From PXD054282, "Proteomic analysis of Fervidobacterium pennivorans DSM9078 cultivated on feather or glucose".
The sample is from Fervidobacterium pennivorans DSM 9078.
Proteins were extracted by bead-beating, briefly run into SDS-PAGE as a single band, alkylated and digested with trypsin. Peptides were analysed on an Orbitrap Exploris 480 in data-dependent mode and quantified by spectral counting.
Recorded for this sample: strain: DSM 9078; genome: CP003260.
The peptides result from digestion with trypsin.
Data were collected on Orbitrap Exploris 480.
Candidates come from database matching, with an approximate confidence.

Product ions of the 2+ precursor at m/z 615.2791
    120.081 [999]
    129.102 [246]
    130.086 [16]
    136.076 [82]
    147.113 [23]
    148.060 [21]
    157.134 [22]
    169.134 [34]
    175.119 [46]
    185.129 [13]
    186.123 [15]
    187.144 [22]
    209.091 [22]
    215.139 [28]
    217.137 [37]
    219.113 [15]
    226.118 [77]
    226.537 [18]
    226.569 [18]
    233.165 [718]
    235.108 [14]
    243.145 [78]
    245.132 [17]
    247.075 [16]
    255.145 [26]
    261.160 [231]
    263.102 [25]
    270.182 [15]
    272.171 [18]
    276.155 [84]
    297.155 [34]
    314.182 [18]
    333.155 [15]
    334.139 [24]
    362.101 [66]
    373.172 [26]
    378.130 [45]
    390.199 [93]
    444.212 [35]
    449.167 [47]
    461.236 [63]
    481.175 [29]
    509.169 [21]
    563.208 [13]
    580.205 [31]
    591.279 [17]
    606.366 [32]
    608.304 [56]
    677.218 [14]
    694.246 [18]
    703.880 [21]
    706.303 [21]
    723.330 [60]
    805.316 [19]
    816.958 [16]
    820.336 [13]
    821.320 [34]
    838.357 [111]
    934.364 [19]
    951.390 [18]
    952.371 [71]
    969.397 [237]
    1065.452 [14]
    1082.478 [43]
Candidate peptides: {"FLMDDFANKE": "high"}
Mass error: +0.2 ppm
Precursor neutral mass: 1228.544 Da
Stretches of unproven order: F1-L2
What each peak is: 120.081 -> immonium F, 233.165 -> a2, 969.397 -> y8, 261.160 -> b2, 838.357 -> y7, 390.199 -> y3, 276.155 -> y2, 243.145 -> internal-NK, 952.371 -> y8-NH3, 362.101 -> internal-MDD, 461.236 -> y4, 723.330 -> y6, 608.304 -> y5, 449.167 -> internal-DDFA, 378.130 -> internal-DDF, 217.137 -> internal-LM-CO, 444.212 -> y4-NH3, 373.172 -> y3-NH3, 263.102 -> internal-DF, 334.139 -> internal-DFA, 706.303 -> y6-NH3, 148.060 -> y1, 509.169 -> internal-MDDF, 314.182 -> internal-ANK, 951.390 -> y8-H2O, 591.279 -> y5-NH3, 245.132 -> internal-LM, 247.075 -> internal-MD, 219.113 -> internal-FA, 333.155 -> internal-FAN, 235.108 -> internal-DF-CO